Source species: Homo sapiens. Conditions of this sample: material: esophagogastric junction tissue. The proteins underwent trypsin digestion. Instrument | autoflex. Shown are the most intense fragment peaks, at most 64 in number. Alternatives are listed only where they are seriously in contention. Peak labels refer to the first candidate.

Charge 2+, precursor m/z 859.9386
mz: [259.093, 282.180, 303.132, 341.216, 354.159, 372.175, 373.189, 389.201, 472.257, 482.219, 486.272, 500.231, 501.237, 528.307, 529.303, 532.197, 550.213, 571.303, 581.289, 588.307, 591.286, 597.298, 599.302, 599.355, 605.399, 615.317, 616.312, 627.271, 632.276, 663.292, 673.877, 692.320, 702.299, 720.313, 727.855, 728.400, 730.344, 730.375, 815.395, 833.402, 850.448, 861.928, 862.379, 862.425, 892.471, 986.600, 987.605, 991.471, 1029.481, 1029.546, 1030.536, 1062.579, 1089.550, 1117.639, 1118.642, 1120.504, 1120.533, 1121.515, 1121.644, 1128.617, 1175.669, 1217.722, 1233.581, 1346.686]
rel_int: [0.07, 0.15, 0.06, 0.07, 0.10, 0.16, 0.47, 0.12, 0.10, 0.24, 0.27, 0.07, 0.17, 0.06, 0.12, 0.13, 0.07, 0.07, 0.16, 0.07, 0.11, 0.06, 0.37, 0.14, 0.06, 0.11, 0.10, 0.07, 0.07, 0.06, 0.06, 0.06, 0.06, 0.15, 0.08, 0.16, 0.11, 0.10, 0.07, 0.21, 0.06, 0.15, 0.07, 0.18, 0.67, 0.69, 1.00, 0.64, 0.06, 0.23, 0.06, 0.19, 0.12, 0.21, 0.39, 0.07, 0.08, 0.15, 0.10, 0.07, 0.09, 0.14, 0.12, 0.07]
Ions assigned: y8 (991.47) | y9 +E (1120.50) | y10 +L (1233.58) | y11 +I (1346.69) | b3 +LC(cam)V (373.19) | b4 +I (486.27) | b5 +L (599.36) | b6 +E (728.40)
Rank 1: LC(cam)VILEPMQELMSR (prob. 0.90)
Modified residues: carbamidomethylation on C2 | Formula: C73H127N19O22S3 | Calculated monoisotopic mass: 1717.8565 Da | Explained intensity: 18% | Order taken from the database: L1-V3, P7-R14
Probable second peptide in the scan: EELQVMPGNIVFVLK [z=2] - b2 (259.09) | b3 (372.18) | b4 (500.23) | b5 (599.30) | y5 (605.40) | b6 (730.34) | y9 (986.60) | y10 (1117.64)